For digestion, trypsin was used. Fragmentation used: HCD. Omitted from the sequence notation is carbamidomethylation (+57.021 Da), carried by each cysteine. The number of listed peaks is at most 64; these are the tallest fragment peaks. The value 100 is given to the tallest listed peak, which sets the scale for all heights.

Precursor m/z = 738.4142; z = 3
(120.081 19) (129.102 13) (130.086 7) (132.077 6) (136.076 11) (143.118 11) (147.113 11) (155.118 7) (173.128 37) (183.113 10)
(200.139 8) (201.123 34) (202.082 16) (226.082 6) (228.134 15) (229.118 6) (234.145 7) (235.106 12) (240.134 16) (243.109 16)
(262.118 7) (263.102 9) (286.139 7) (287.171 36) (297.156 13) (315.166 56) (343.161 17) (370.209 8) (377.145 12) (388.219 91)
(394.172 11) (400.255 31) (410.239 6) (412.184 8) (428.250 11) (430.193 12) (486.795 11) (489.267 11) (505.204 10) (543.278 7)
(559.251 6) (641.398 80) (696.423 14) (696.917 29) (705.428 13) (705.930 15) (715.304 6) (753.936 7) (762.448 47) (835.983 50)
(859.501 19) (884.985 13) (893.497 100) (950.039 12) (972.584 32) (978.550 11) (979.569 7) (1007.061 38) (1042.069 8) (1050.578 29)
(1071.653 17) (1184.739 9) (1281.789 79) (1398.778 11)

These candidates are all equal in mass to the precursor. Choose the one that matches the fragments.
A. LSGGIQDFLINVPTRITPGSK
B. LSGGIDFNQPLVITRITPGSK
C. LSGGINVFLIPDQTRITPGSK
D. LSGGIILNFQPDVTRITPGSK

LSGGIDFNQPLVITRITPGSK, listed as B. For the b and y ions, the match counts are 13 for A, 23 for B, 13 for C and 13 for D.

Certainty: high, 99%
Labelled peaks:
120.081 → imm F
129.102 → y1-H2O
130.086 → y1-NH3
147.113 → y1
173.128 → a2
183.113 → b2-H2O
201.123 → b2
202.082 → SGG internal
228.134 → GGI internal
229.118 → ID internal
234.145 → y2
235.106 → DF-CO internal
240.134 → b3-H2O
243.109 → NQ internal
262.118 → FN internal
263.102 → DF internal
286.139 → GID internal
287.171 → a4
297.156 → b4-H2O
315.166 → b4
343.161 → GGID internal
370.209 → y4-H2O
377.145 → DFN internal
388.219 → y4
400.255 → a5
410.239 → b5-H2O
428.250 → b5
486.795 → y9^2
489.267 → y5
505.204 → DFNQ internal
543.278 → b6
641.398 → y12^2
696.423 → y13-H2O^2
696.917 → y13-NH3^2
705.428 → y13^2
705.930 → y13^2 13C
753.936 → y14-NH3^2
762.448 → y14^2
835.983 → y15^2
859.501 → y8
884.985 → y16-NH3^2
893.497 → y16^2
950.039 → y17^2
972.584 → y9
978.550 → y18^2
1007.061 → y19^2
1042.069 → y20-NH3^2
1050.578 → y20^2
1071.653 → y10
1184.739 → y11
1281.789 → y12